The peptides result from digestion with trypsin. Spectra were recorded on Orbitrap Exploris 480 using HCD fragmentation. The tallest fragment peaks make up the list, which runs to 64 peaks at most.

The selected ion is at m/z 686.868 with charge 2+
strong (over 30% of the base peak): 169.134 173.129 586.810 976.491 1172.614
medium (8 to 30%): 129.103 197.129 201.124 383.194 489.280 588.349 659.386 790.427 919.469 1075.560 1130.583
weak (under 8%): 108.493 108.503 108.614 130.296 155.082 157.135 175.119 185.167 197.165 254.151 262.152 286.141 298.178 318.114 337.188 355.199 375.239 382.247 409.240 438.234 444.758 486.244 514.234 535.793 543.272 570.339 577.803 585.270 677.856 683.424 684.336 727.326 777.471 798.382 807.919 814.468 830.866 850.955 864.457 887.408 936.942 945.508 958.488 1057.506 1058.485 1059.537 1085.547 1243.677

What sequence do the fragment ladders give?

The precursor sits at m/z 686.868 with charge 2+, so the neutral mass is 1371.721 Da.

For the y series, read from the C-terminus and start from water plus a proton (19.018):
y1 175.119: +156.101 = R
y2 262.152: +87.033 = S
y3 375.239: +113.087 = L/I
y4 489.280: +114.041 = N
y5 588.349: +99.069 = V
y6 659.386: +71.037 = A
y7 790.427: +131.041 = M
y8 919.469: +129.042 = E
y9 976.491: +57.022 = G
y10 1075.560: +99.069 = V
y11 1172.614: +97.054 = P
From the end of the y ladder to the whole peptide (MH+): 200.11 = perhaps L/I + S, or T + V (order unknown)

b-ion ladder, read starting at the N-terminus, from a single proton (1.007):
b2 201.124: +200.117 = perhaps L/I + S, or T + V (order unknown)
b3 298.178: +97.054 = P

So far the sequence reads <200.117>PVGEMAVNLSR, with masses in place of the unread parts. Each L may be isoleucine.

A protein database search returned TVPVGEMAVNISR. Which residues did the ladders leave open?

The gap of 200.117 is TV, calculated 200.116.
The peptide's calculated mass is 1371.718 Da.

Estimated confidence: very high, 99%
Identified fragments:
169.134  int. VP-CO
173.129  a2
175.119  y1
197.129  int. VP
201.124  b2
254.151  int. PVG
262.152  y2
286.141  int. VGE
298.178  b3
318.114  int. GEM
375.239  y3
383.194  int. PVGE
489.280  y4
514.234  int. PVGEM
570.339  y5-H2O
577.803  y11-H2O²⁺
585.270  int. PVGEMA
586.810  y11²⁺
588.349  y5
659.386  y6
790.427  y7
919.469  y8
958.488  y9-H2O
976.491  y9
1075.560  y10
1172.614  y11
Probable second peptide in the scan: KIANMMLGPLQR (2+), giving y6 683.424, y7 814.468, y8 945.508, y10 1130.583, y11 1243.677